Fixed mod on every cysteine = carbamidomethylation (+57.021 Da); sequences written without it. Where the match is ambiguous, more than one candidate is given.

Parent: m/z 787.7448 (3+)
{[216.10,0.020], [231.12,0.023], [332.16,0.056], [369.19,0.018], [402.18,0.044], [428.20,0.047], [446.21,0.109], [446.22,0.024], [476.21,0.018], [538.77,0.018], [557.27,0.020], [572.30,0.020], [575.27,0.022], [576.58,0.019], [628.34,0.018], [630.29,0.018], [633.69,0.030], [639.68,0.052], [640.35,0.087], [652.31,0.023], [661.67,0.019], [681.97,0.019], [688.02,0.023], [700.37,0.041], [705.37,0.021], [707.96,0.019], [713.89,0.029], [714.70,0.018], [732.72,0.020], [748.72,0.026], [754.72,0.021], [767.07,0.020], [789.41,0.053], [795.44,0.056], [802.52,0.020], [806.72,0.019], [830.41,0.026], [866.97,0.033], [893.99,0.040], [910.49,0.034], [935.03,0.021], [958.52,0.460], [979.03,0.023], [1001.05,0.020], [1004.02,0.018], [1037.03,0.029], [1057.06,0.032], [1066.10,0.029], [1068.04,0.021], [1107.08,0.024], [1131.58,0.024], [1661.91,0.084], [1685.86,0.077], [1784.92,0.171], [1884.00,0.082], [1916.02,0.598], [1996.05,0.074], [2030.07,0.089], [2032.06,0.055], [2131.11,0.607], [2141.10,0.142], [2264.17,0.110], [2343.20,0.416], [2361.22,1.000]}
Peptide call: VMTNPSAAYRPDGSGGVINLITK
Chance of being right: 0.90
Modified residues: none | Formula: C102H169N29O33S | Monoisotopic mass: 2360.2158 Da | Error: -1.4 ppm | Backbone bonds with an ion: 7 of 22 | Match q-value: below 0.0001 | Protein match: TonB-dependent receptor (CCNA_00858, A0A0H3C6P3) | Organism: Caulobacter vibrioides | Measured neutral mass: 2360.213 Da | Termini: one end was not made by the enzyme | Residues the ladder does not order: P5-S6, Y9-D12, G13-K23
Fragment matches: b2 = 231.12 | b3 = 332.16 | internal RPD = 369.19 | b4-H2O = 428.20 | b4 = 446.21 | b6 = 630.29 | b12++ = 652.31 | y22+++ = 754.72 | y15++ = 795.44 | y19++ = 958.52 | y21-H2O++ = 1057.06 | y22++ = 1131.58 | y19 = 1916.02 | y20 = 2030.07 | y21 = 2131.11 | precursor = 2361.22

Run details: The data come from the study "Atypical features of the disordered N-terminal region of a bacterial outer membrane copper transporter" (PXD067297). Sample species: Caulobacter vibrioides NA1000. The sample was digested using trypsin. The mass spectrometer was timsTOF Pro.